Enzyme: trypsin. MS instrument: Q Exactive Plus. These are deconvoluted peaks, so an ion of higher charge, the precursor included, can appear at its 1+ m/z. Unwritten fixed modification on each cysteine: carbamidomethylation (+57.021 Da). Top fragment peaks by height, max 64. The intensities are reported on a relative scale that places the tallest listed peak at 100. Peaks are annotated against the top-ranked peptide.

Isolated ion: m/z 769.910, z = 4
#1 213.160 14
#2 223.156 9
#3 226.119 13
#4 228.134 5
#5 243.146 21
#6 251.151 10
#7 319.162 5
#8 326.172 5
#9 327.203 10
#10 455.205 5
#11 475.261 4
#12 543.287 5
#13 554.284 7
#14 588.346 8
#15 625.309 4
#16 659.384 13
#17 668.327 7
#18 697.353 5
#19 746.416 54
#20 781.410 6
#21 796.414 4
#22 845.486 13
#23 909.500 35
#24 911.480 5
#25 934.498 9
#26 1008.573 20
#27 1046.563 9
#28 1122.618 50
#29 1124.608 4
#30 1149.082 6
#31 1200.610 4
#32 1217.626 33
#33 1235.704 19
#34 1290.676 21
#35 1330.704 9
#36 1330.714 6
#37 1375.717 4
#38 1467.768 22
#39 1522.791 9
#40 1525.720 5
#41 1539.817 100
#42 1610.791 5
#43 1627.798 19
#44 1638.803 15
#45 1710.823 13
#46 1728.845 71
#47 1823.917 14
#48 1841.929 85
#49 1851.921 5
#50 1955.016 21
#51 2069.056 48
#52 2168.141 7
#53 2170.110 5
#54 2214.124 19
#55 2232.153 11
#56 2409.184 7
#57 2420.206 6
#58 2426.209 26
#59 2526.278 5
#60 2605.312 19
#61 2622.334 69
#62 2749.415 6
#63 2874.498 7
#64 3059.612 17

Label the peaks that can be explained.
319.16: y3; 475.26: y4; 588.35: y5; 659.38: y6; 746.42: y7; 845.49: y8; 1046.56: y11; 1217.63: y13; 1330.70: y14; 1467.77: y15; 1627.80: y16; 1728.85: y17; 1841.93: y18; 1955.02: y19; 2069.06: y20; 2168.14: y21; 1149.08: y22^2; 2426.21: y23; 2622.33: y25; 1375.72: y26^2; 213.16: b2; 327.20: b3; 909.50: b8; 1008.57: b9; 1122.62: b10; 1235.70: b11; 2232.15: b21; 1710.82: y17-H2O; 1823.92: y18-H2O; 2409.18: y23-NH3; 2605.31: y25-NH3; 2214.12: b21-H2O; 223.16: int(HL-CO); 228.13: int(LN); 243.15: int(NK); 251.15: int(HL); 326.17: int(PVE); 554.28: int(PVEEV); 668.33: int(PVEEVN)

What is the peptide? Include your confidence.
VLNKPVEEVNIITCHLGNGGSVSAIRN[Deamidated]GK
Confidence: fairly high, 95%

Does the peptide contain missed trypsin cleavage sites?
The missed-cleavage count is 1, with no cut after R26.

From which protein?
Acetate kinase (ackA, A0ABD0BSG2), residues 196 to 224.

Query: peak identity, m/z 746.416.
Ion y7 is the peak at m/z 746.416: the last 7 residues (SAIRNGK), charge 1+.